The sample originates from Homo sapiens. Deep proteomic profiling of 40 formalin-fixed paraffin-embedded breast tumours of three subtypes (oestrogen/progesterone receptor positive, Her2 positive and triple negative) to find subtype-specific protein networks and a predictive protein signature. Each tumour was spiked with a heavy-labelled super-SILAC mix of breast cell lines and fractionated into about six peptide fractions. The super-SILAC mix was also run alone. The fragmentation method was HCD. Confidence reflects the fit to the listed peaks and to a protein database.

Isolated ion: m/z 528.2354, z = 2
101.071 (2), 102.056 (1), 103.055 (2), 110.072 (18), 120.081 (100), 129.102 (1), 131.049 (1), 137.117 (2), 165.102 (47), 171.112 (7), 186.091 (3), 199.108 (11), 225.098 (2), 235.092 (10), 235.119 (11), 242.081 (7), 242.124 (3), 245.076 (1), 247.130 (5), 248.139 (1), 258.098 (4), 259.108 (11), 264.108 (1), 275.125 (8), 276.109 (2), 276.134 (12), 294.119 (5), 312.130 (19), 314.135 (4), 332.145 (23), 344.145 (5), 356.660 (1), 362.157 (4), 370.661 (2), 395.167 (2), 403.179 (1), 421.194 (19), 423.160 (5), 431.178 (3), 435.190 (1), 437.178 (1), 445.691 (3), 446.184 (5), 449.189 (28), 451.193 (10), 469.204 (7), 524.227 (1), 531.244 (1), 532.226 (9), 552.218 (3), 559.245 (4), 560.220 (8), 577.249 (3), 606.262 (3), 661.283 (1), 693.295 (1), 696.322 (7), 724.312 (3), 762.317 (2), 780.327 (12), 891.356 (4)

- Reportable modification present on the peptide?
  Modifications to report: none.

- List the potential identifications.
  #1 FQSSHHPTD (prob. 99%)

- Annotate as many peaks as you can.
  imm. F = 120.08, SSHH internal = 449.19, y3 = 332.15, SSH internal = 312.13, imm. H = 110.07, y7 = 780.33, b2 = 276.13, HP internal = 235.12, PT internal = 199.11, b2-NH3 = 259.11, y2 = 235.09, y4-H2O = 451.19, HH internal = 275.13, a6 = 696.32, y4 = 469.20, PT-CO internal = 171.11, SSH-H2O internal = 294.12, SHH-H2O internal = 344.15, HH-CO internal = 247.13, y8-NH3(2+) = 446.18, SHH internal = 362.16, y3-H2O = 314.14, y8-NH3 = 891.36, y5 = 606.26, b6 = 724.31, y8-H2O(2+) = 445.69, y7-H2O = 762.32, SH internal = 225.10, imm. Q = 101.07, y6 = 693.30, a2 = 248.14